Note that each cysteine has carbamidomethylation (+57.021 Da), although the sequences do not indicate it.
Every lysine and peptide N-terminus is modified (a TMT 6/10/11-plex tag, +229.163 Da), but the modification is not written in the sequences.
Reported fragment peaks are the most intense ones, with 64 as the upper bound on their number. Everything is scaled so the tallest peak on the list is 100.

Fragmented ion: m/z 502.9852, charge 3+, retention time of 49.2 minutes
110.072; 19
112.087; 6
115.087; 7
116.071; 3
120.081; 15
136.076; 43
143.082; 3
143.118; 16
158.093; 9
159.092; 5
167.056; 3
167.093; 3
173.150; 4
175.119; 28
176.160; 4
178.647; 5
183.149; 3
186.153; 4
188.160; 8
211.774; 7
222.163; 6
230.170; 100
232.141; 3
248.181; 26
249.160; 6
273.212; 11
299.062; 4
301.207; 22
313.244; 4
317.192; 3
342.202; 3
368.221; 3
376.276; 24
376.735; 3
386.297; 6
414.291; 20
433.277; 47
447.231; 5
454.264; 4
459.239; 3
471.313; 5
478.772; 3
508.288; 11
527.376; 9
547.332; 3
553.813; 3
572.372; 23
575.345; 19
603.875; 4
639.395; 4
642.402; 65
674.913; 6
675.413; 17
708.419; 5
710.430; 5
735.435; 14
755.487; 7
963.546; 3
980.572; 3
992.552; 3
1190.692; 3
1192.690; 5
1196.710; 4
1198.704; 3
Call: AILDIYGRK (99%)
Modified residues: only the fixed ones | Chemical formula: C64[13C]8H121N15[15N]2O17 | Monoisotopic mass: 1505.9335 Da | Error: +0.2 ppm | Explained intensity: 57% | Backbone bonds with an ion: 6 of 8 | Stretches of unproven order: Y6-R8
Peak identities: immonium R-NH3 (112.087); immonium Y (136.076); cleaved tag (230.170); a1 (273.212); b1 (301.207); ILD internal (342.202); y4-NH3 2+ (368.221); y1 (376.276); y4 2+ (376.735); a2 (386.297); b2 (414.291); y5 2+ (433.277); b3 (527.376); y7 2+ (547.332); y3-NH3 (572.372); y8 2+ (603.875); b4 (642.402); y4-NH3 (735.435); b5 (755.487); y6-NH3 (963.546); y6 (980.572)

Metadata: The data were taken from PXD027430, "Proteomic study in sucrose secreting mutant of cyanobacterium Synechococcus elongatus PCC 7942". The sample under study is from Synechococcus elongatus PCC 7942 = FACHB-805. Peptides were generated by digestion with trypsin. Spectrometer: Q Exactive HF.